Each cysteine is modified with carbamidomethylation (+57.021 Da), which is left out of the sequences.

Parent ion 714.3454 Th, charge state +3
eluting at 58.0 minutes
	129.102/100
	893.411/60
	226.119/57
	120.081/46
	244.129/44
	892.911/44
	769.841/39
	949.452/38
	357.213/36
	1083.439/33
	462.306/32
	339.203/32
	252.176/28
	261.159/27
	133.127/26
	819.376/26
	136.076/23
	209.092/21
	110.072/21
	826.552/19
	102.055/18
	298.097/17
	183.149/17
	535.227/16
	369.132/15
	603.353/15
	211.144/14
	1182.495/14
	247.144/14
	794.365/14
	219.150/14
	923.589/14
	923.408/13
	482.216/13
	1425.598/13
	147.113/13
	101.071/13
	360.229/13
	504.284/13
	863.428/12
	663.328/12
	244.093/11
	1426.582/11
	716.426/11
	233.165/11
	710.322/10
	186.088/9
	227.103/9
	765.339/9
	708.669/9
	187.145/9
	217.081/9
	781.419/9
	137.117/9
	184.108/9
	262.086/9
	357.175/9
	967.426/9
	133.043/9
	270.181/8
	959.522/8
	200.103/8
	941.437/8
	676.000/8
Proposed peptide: DKLFVINEVCEMKNCNK
Confidence: near certain, 99%
Modified residues: only the fixed ones; Formula: C90H149N25O29S3; Matched intensity: 66%; Bonds covered: 14 of 16; Observed mass: 2140.014 Da; Stretches of unproven order: N7-E8, N14-C15
Peak labels:
	129.102/100 <y1-H2O>
	893.411/60 <y14^2 isotope>
	226.119/57 <b2-H2O>
	120.081/46 <imm F>
	244.129/44 <b2>
	892.911/44 <y14^2>
	769.841/39 <y12^2>
	949.452/38 <y15^2>
	357.213/36 <b3>
	1083.439/33 <y8>
	462.306/32 <?>
	339.203/32 <b3-H2O>
	252.176/28 <?>
	261.159/27 <y2>
	133.127/26 <?>
	819.376/26 <y13^2>
	136.076/23 <?>
	209.092/21 <?>
	110.072/21 <?>
	826.552/19 <?>
	102.055/18 <imm E>
	298.097/17 <?>
	183.149/17 <?>
	535.227/16 <y4>
	369.132/15 <?>
	603.353/15 <b5>
	211.144/14 <?>
	1182.495/14 <y9>
	247.144/14 <int. FV>
	794.365/14 <y6>
	219.150/14 <int. FV-CO>
	923.589/14 <?>
	923.408/13 <y7>
	482.216/13 <?>
	1425.598/13 <y11>
	147.113/13 <y1>
	101.071/13 <?>
	360.229/13 <int. LFV>
	504.284/13 <b4>
	863.428/12 <?>
	663.328/12 <y5>
	244.093/11 <int. NE>
	1426.582/11 <?>
	716.426/11 <b6>
	233.165/11 <?>
	710.322/10 <?>
	186.088/9 <?>
	227.103/9 <b2-NH3>
	765.339/9 <?>
	708.669/9 <precursor-NH3^3>
	187.145/9 <?>
	217.081/9 <?>
	781.419/9 <?>
	137.117/9 <?>
	184.108/9 <?>
	262.086/9 <?>
	357.175/9 <int. INE>
	967.426/9 <?>
	133.043/9 <imm C(cam)>
	270.181/8 <?>
	959.522/8 <b8>
	200.103/8 <?>
	941.437/8 <?>
	676.000/8 <y16^3>

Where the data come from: The sample was sourced from Homo sapiens. Sample details: extract: whole proteome; method: triplex SILAC (light/medium/heavy), basic reversed-phase fractionation, Q Exactive; silac mix: light DMSO, medium lenalidomide 1 uM, heavy lenalidomide 10 uM; fraction: 08. The proteins had been digested by trypsin. The data were collected using HCD fragmentation.